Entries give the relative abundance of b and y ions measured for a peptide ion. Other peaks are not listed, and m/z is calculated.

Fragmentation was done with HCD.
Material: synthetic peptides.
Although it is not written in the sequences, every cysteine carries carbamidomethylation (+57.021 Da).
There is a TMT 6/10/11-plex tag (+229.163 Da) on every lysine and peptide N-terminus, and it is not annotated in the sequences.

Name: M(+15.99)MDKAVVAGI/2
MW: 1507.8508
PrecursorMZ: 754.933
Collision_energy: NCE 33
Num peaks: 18
132.102 2 y(1)
189.123 5 y(2)
260.160 3 y(3)
359.229 3 y(4)
377.206 7 b(1)
458.297 1 y(5)
508.246 2 b(2)
526.288 19 b(5)^2
529.334 5 y(6)
575.822 70 b(6)^2
623.273 18 b(3)
625.356 100 b(7)^2
660.875 76 b(8)^2
689.385 34 b(9)^2
886.592 24 y(7)
1001.619 4 y(8)
1132.660 7 y(9)
1150.636 3 b(6)

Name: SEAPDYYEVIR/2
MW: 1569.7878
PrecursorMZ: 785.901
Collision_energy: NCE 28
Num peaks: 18
175.119 48 y(1)
288.203 5 y(2)
317.202 20 b(1)
387.271 30 y(3)
446.245 51 b(2)
517.282 43 b(3)
679.377 4 y(5)
729.362 98 b(5)
842.441 100 y(6)
892.425 27 b(6)
957.468 4 y(7)
1054.520 31 y(8)
1055.488 17 b(7)
1125.557 33 y(9)
1184.531 38 b(8)
1254.600 12 y(10)
1283.599 19 b(9)
1396.683 12 b(10)

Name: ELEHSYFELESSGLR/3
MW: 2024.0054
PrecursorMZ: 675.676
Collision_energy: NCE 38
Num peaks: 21
175.119 23 y(1)
288.203 2 y(2)
345.224 3 y(3)
359.213 16 b(1)
369.703 82 b(4)^2
413.219 68 b(5)^2
432.257 8 y(4)
472.297 15 b(2)
494.750 10 b(6)^2
519.289 30 y(5)
568.285 6 b(7)^2
601.339 100 b(3)
632.806 7 b(8)^2
648.331 22 y(6)
738.398 10 b(4)
761.415 26 y(7)
825.430 6 b(5)
890.458 24 y(8)
1037.526 21 y(9)
1200.589 7 y(10)
1287.622 4 y(11)

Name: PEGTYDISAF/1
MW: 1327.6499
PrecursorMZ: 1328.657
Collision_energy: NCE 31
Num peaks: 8
456.266 16 b(2)
513.287 7 b(3)
614.335 14 b(4)
777.398 9 b(5)
892.425 100 b(6)
1005.509 22 b(7)
1092.541 18 b(8)
1163.578 10 b(9)

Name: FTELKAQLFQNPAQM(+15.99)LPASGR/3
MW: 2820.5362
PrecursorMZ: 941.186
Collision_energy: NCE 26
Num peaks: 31
175.119 7 y(1)
232.140 7 y(2)
319.172 3 y(3)
377.239 7 b(1)
487.262 47 y(5)
522.269 20 y(10)^2
539.339 13 b(5)^2
574.858 10 b(6)^2
579.290 3 y(11)^2
600.346 10 y(6)
607.329 7 b(3)
638.887 37 b(7)^2
695.429 40 b(8)^2
720.413 3 b(4)
747.382 7 y(7)
768.963 43 b(9)^2
832.992 53 b(10)^2
875.440 7 y(8)
890.014 100 b(11)^2
938.540 3 b(12)^2
946.477 3 y(9)
974.059 10 b(13)^2
1038.088 13 b(14)^2
1043.530 30 y(10)
1108.115 7 y(18)^2
1111.606 7 b(15)^2
1157.573 13 y(11)
1168.148 17 b(16)^2
1223.160 3 y(20)^2
1285.632 7 y(12)
1432.700 3 y(13)

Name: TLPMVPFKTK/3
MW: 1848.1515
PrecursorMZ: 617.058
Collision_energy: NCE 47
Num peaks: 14
331.218 100 b(1)
376.276 43 y(1)
417.794 3 y(3)^2
444.302 81 b(2)
477.323 29 y(2)
539.855 25 y(5)^2
541.355 12 b(3)
589.389 5 y(6)^2
672.395 36 b(4)
703.436 9 y(8)^2
771.464 10 b(5)
834.581 5 y(3)
981.650 3 y(4)
1078.703 22 y(5)

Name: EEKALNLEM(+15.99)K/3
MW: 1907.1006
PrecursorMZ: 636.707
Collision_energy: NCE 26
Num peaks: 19
359.213 16 b(1)
376.276 27 y(1)
383.223 3 y(4)^2
423.260 16 b(3)^2
458.779 26 b(4)^2
488.255 11 b(2)
515.321 97 b(5)^2
523.311 39 y(2)
572.342 81 b(6)^2
628.884 76 b(7)^2
652.354 35 y(3)
693.406 100 b(8)^2
710.934 16 y(8)^2
765.438 37 y(4)
766.923 13 b(9)^2
775.455 15 y(9)^2
845.513 37 b(3)
879.481 31 y(5)
1029.635 6 b(5)

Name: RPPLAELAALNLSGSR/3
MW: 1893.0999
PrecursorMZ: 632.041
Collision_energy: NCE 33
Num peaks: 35
175.119 16 y(1)
262.151 2 y(2)
290.692 2 b(3)^2
319.172 7 y(3)
347.234 10 b(4)^2
382.753 12 b(5)^2
386.271 8 b(1)
406.204 27 y(4)
409.230 1 y(8)^2
447.274 90 b(6)^2
501.291 2 y(10)^2
503.816 68 b(7)^2
519.289 21 y(5)
539.335 90 b(8)^2
574.853 100 b(9)^2
631.395 55 b(10)^2
633.331 68 y(6)
688.417 48 b(11)^2
744.959 13 b(12)^2
746.416 42 y(7)
754.925 9 y(15)^2
764.498 4 b(5)
788.475 8 b(13)^2
816.985 4 b(14)^2
817.453 55 y(8)
860.501 6 b(15)^2
888.490 47 y(9)
893.541 13 b(6)
1001.574 19 y(10)
1006.625 4 b(7)
1077.662 5 b(8)
1130.616 6 y(11)
1148.699 8 b(9)
1201.654 6 y(12)
1261.783 3 b(10)